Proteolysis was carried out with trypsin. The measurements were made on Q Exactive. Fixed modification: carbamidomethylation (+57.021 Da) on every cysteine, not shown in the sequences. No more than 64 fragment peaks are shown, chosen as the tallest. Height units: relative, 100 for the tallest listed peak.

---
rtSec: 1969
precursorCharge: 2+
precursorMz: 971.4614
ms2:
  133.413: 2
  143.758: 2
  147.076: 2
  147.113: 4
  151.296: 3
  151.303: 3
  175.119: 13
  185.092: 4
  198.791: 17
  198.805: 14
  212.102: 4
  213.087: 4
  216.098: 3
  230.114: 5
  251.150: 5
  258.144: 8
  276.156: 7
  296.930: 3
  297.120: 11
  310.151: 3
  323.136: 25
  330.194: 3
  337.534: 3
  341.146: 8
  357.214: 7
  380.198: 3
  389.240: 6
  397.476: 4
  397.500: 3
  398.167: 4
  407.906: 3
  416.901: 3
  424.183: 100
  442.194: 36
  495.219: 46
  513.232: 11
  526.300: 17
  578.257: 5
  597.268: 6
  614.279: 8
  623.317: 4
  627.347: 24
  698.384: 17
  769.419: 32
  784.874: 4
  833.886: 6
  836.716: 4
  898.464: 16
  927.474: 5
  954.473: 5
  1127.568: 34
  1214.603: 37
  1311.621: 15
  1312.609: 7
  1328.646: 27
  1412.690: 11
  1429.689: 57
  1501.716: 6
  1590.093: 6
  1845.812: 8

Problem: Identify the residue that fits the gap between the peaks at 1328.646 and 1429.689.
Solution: Gap 101.043: threonine (T), residue mass 101.048.

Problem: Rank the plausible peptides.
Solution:
- [Gln->pyro-Glu]-QTQTATNSTQEAATHIEK	0.99

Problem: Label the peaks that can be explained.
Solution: b4-H2O 424.183; y13 1429.689; b5-H2O 495.219; y11 1214.603; b4 442.194; y10 1127.568; y7 769.419; y12 1328.646; b3-H2O 323.136; y5 627.347; y4 526.300; y6 698.384; y8 898.464; y12-NH3 1311.621; b5 513.232; b6 614.279; b3 341.146; y2-H2O 258.144; y2 276.156; b16++ 833.886; y3 389.240; internal-HI 251.150; internal-TQ 230.114; y1 147.113; a2 185.092; internal-TQ-H2O 212.102; b2 213.087; internal-ATH 310.151; internal-TN 216.098

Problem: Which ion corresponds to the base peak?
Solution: The ion b4-H2O accounts for m/z 424.183: the first 4 residues (QTQT), charge 1+ after loss of water.

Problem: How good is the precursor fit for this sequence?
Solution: m/z (calc) = 971.4611; error = +0.4 ppm.

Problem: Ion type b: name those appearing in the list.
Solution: b2, b3, b4, b5, b6 and b16.

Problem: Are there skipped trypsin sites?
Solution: No site was missed.